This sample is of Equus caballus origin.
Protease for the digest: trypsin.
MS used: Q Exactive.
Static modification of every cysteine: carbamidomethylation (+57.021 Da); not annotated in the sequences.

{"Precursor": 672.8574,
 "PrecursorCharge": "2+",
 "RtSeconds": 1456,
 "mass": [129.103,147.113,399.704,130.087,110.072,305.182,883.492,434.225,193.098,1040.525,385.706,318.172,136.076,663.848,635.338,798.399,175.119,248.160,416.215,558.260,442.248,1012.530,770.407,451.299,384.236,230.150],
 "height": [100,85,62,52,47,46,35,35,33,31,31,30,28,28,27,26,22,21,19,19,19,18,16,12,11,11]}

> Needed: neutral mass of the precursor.
Applying (m/z − 1.00728) × 2 yields 1343.700 Da.

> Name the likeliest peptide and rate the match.
LNRHNYIEGTK
Confidence in the match: 0.99

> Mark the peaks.
129.103 (y1-H2O), 147.113 (y1), 399.704 (b6 2+), 130.087 (y1-NH3), 110.072 (imm. H), 305.182 (y3), 434.225 (y4), 1040.525 (b8), 318.172 (b5 2+), 136.076 (imm. Y), 663.848 (precursor-H2O 2+), 635.338 (b5), 798.399 (b6), 248.160 (y2), 416.215 (y4-H2O), 1012.530 (a8), 770.407 (a6), 384.236 (b3), 230.150 (y2-H2O)